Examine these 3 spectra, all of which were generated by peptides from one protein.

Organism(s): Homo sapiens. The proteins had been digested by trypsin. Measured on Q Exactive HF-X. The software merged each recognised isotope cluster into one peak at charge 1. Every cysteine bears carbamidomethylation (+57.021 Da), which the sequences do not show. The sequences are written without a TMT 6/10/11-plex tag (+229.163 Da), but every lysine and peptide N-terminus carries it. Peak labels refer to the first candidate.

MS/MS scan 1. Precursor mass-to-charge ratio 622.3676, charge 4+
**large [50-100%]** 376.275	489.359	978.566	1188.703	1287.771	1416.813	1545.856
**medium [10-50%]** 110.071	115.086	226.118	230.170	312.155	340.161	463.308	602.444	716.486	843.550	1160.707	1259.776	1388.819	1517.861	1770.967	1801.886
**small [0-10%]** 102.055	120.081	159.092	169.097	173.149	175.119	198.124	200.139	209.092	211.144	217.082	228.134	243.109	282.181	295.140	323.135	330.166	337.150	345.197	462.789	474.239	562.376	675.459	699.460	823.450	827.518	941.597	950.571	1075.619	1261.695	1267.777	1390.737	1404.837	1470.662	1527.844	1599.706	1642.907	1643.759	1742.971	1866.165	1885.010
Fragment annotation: 376.275 y1 | 489.359 y2 | 602.444 y3 | 716.486 y4 | 941.597 y6 | 345.197 b1 | 474.239 b2 | 978.566 b4 | 1075.619 b5 | 1188.703 b6 | 1287.771 b7 | 1416.813 b8 | 1545.856 b9 | 1642.907 b10 | 1770.967 b11 | 1885.010 b12 | 699.460 y4-NH3 | 827.518 y5-NH3 | 462.789 y6-NH3^2 | 1527.844 b9-H2O | 950.571 a4 | 1160.707 a6 | 1259.776 a7 | 1388.819 a8 | 1517.861 a9 | 1742.971 a11 | 198.124 int(PQ-CO) | 200.139 int(NL-CO) | 211.144 int(PL) | 226.118 int(PQ) | 228.134 int(NL) | 243.109 int(QN) | 340.161 int(PQN) | 102.055 immonium E | 120.081 immonium F | 230.170 intact tag
Candidate peptides: {"DEFKPLVEEPQNLIK": "99%"}

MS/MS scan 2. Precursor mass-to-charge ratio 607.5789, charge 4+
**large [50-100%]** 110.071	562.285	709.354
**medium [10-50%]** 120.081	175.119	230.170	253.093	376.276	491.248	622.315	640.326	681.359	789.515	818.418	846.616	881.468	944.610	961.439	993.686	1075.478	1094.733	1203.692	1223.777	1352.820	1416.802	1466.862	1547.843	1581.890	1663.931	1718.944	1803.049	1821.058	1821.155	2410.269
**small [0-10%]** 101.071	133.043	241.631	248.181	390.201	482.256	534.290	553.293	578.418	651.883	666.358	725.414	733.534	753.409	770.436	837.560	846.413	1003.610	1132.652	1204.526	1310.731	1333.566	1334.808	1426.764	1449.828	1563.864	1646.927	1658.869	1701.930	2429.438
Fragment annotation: 376.276 y1 | 733.534 y2 | 846.616 y3 | 993.686 y4 | 1094.733 y5 | 1223.777 y6 | 1352.820 y7 | 1466.862 y8 | 1581.890 y9 | 1718.944 y10 | 390.201 b1 | 491.248 b2 | 562.285 b3 | 709.354 b4 | 846.413 b5 | 961.439 b6 | 1075.478 b7 | 1204.526 b8 | 1333.566 b9 | 1334.808 y7-H2O | 1449.828 y8-NH3 | 725.414 y8-NH3^2 | 1701.930 y10-NH3 | 534.290 a3 | 681.359 a4 | 818.418 a5 | 253.093 int(HD) | 110.071 immonium H | 120.081 immonium F | 133.043 immonium C(cam) | 230.170 intact tag
Candidate peptides: {"CTAFHDNEETFLKK": "99%"}

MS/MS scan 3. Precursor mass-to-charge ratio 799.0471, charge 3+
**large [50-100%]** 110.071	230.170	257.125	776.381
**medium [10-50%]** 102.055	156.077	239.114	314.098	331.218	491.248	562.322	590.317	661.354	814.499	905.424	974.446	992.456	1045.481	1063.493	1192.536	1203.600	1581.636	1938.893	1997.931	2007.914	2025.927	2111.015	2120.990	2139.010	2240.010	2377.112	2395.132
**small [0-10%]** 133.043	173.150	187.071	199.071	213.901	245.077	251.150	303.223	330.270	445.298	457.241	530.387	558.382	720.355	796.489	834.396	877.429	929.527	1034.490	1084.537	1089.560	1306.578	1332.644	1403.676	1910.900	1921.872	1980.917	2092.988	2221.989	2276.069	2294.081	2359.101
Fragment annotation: 257.125 y2 | 457.241 y4 | 814.499 y5 | 929.527 y6 | 1089.560 y7 | 1203.600 y8 | 1332.644 y9 | 1403.676 y10 | 331.218 b1 | 491.248 b2 | 590.317 b3 | 661.354 b4 | 776.381 b5 | 905.424 b6 | 992.456 b7 | 1063.493 b8 | 1192.536 b9 | 1306.578 b10 | 1581.636 b12 | 1938.893 b13 | 2025.927 b14 | 2139.010 b15 | 2276.069 b16 | 102.055 y1-H2O | 239.114 y2-H2O | 796.489 y5-H2O | 974.446 b7-H2O | 1045.481 b8-H2O | 1921.872 b13-NH3 | 2007.914 b14-H2O | 2120.990 b15-H2O | 303.223 a1 | 562.322 a3 | 877.429 a6 | 1910.900 a13 | 1997.931 a14 | 2111.015 a15 | 2395.132 parent | 187.071 int(AD) | 245.077 int(DE) | 251.150 int(LH) | 445.298 int(KS) | 558.382 int(KSL) | 720.355 int(CDKS) | 110.071 immonium H | 133.043 immonium C(cam) | 230.170 intact tag
Candidate peptides: {"TCVADESAENCDKSLHT": "99%"}

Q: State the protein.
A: Albumin (ALB, P02768).

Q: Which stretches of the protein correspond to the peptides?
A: TCVADESAENCDKSLHT (76-92), CTAFHDNEETFLKK (148-161), DEFKPLVEEPQNLIK (399-413).

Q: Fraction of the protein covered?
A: Coverage: 46 of 609 residues, 8%.